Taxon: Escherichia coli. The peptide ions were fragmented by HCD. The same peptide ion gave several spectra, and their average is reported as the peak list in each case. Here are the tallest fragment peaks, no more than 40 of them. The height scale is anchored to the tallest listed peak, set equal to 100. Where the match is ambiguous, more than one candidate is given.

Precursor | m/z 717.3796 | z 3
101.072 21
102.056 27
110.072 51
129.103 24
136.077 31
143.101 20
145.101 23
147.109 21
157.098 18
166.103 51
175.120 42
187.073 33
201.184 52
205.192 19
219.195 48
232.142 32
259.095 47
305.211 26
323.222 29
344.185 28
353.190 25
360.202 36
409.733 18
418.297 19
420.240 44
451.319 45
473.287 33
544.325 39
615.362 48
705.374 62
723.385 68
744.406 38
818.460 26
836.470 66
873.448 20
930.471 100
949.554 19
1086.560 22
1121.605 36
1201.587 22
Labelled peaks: y1 +R = 175.12; y2 +G = 232.14; y3 +Q = 360.20; y4 +I = 473.29; y5 +A = 544.33; y6 +A = 615.36; y7 +E = 744.41; y8 +E = 873.45; y9 +G = 930.47; y11 +GV = 1086.56; y12 +D = 1201.59; b1 +(+304.21)-D = 420.24; b4 +TTT = 723.39; b5 +I = 836.47; b6 +I = 949.55; b8 +DG = 1121.61; b4-H2O = 705.37; b5-H2O = 818.46; internal GV-CO = 129.10; internal GV = 157.10; internal GE = 187.07; internal EE = 259.10; Q immonium = 101.07; E immonium = 102.06; cleaved tag = 305.21
Call: (+304.21)-DTTTIIDGVGEEAAIQGR, 99%
Calculated monoisotopic mass: 2149.1169 Da
Matched intensity: 66%
Backbone bonds with an ion: 15 of 17
Source protein: Chaperonin GroEL (groEL, P0A6F5)
Stretches of unproven order: none